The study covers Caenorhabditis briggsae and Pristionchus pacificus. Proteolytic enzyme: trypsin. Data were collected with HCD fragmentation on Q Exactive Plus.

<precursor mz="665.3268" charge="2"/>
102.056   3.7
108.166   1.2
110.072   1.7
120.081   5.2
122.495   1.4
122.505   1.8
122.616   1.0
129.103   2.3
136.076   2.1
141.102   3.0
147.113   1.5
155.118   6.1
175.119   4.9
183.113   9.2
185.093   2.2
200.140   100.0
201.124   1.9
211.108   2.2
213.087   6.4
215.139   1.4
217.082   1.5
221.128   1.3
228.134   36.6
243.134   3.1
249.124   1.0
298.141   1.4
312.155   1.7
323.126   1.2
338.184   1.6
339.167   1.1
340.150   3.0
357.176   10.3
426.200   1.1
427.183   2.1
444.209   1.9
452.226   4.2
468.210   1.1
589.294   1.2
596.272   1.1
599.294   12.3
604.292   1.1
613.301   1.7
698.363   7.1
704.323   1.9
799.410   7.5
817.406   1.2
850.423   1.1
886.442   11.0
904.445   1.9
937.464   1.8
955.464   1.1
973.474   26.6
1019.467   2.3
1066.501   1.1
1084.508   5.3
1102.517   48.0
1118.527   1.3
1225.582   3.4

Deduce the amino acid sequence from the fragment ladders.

The precursor's neutral mass is 1328.639 Da, given m/z 665.3268 and charge 2+.

y ions, from the C-terminus, starting at water plus a proton (19.018):
y1 175.119: +156.101 = R
y2 338.184: +163.065 = Y
y3 452.226: +114.042 = N
y4 599.294: +147.068 = F
y5 698.363: +99.069 = V
y6 799.410: +101.047 = T
y7 886.442: +87.032 = S
y8 973.474: +87.032 = S
y9 1102.517: +129.043 = E
From the last y ion up to MH+: 227.13 = a mass that would fit A + R, or L/I + N, or Q + V

b series read N-terminus first; origin at a proton (1.007):
b2 228.134: +227.127 = a mass that would fit A + R, or L/I + N, or Q + V
b3 357.176: +129.042 = E
b4 444.209: +87.033 = S

Combined: (227.127 Da)ESSTVFNYR. These steps give only the mass of each gap.

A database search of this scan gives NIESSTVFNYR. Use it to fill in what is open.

NI weighs 227.127, for the gap of 227.127.
Total: 1328.636 Da calculated, 1328.639 Da from the precursor.

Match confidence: 99%
Labelled peaks:
102.056 immonium E
120.081 immonium F
136.076 immonium Y
175.119 y1
183.113 int. TV-H2O
200.140 a2
201.124 int. TV
211.108 b2-NH3
215.139 int. IE-CO
217.082 int. ES
228.134 b2
243.134 int. IE
338.184 y2
339.167 b3-H2O
340.150 b3-NH3
357.176 b3
426.200 b4-H2O
427.183 b4-NH3
444.209 b4
452.226 y3
599.294 y4
698.363 y5
799.410 y6
886.442 y7
955.464 y8-H2O
973.474 y8
1084.508 y9-H2O
1102.517 y9